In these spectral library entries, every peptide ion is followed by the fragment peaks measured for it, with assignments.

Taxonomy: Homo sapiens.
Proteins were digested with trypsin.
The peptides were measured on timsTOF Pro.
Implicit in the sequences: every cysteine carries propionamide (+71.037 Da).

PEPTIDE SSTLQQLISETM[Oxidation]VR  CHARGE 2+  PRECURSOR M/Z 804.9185
1295.654, 13
1233.645, 14
1171.492, 16
1151.678, 30
1119.546, 35
1118.560, 92
1110.557, 14
1092.573, 38 y9
1011.563, 13
990.513, 18
966.509, 14
964.508, 34 y8
853.445, 15
851.427, 81 y7
806.890, 40
796.876, 22
796.401, 24 precursor-NH3 2+
783.349, 20
776.860, 16
769.874, 14
768.440, 15
759.403, 26
758.399, 17 b7
742.874, 14
740.398, 16 b7-H2O
738.344, 100 y6
737.315, 15
732.325, 13
717.894, 18 y12 2+
683.298, 17
674.354, 19
666.365, 23
663.347, 16
662.803, 14
662.347, 13
658.855, 16 y11-NH3 2+
657.336, 17
651.309, 29 y5
648.835, 14
648.316, 15
646.383, 15
645.320, 34 b6
644.372, 20
622.301, 16
613.383, 17
612.296, 16
610.818, 19 y10 2+
602.267, 15
601.302, 20
549.795, 14
549.267, 15
530.334, 13
522.269, 24 y4
502.301, 17
482.226, 13
481.241, 16
377.186, 28
373.117, 14
358.229, 18
353.183, 36
278.114, 17
267.114, 16
241.118, 13
238.084, 21
Chance of being right: 99%

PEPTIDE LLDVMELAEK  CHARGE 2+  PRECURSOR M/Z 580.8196
1047.540, 25 y9
934.453, 100 y8
916.437, 2 y8-H2O
915.331, 1
888.433, 5
819.427, 26 y7
789.352, 1
720.360, 41 y6
714.291, 2
704.219, 1
701.417, 2
701.364, 2 b6
701.339, 2
687.197, 2
673.325, 1
659.307, 5
611.296, 1
589.319, 18 y5
588.273, 12
571.260, 1
563.240, 2
544.279, 2
538.298, 1
530.263, 2
524.770, 1
494.262, 1
493.288, 1
491.248, 1
490.205, 1
475.186, 20 int(DVME)
473.247, 3
461.080, 1
460.276, 18 y4
459.231, 2 int(LDVM)
457.231, 2
448.227, 2
447.197, 2
446.234, 1
446.216, 1
441.269, 1 b4
439.228, 1
413.275, 2 a4
400.120, 2
397.147, 1
396.171, 2
386.170, 1
380.218, 2
374.178, 5
365.221, 2
360.161, 4 int(VME)
352.136, 2
347.192, 8 y3
346.145, 2 int(DVM)
342.203, 15 b3
328.187, 1 int(LDV)
314.167, 2
299.143, 2
282.093, 1
279.104, 2
276.157, 3 y2
261.093, 1
258.145, 3 y2-H2O
240.135, 2
227.177, 2 b2
Chance of being right: 99%

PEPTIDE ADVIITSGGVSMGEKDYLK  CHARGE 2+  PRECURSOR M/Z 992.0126
1584.791, 16 y15
1471.699, 48 y14
1372.653, 13
1370.669, 45 y13
1284.636, 38 y12 isotope
1283.630, 26 y12
1227.604, 19
1226.597, 12 y11
1169.576, 8 y10
1070.508, 38 y9
1024.433, 11
1015.612, 7
983.503, 45 precursor-NH3 2+
983.473, 11 y8
973.988, 8
899.995, 13
898.978, 17 y17 2+
881.469, 7
852.438, 18 y7
850.465, 9
849.445, 30 y16 2+
834.430, 13 y7-H2O
814.452, 8
811.321, 9
797.428, 12
796.421, 10 b9-H2O
792.898, 27 y15 2+
781.880, 9
740.412, 7
737.349, 9
736.371, 12
736.357, 17 y14 2+
726.322, 10
686.841, 12
682.379, 23 b7-H2O
666.389, 25 y5
648.265, 9
613.359, 32 b6
595.343, 16 b6-H2O
569.296, 16
568.333, 7
567.351, 9
551.283, 7
539.297, 10
538.288, 8 y4
512.308, 57 b5
500.288, 9
500.269, 17
485.320, 8
484.308, 12
454.234, 7
441.274, 12 int(DVII)
424.256, 13
423.268, 17 y3
415.168, 7
408.193, 8
399.224, 96 b4
390.143, 8
371.233, 21
370.168, 8
310.215, 12
288.123, 7
286.141, 100 b3
260.198, 11 y2
Chance of being right: 99%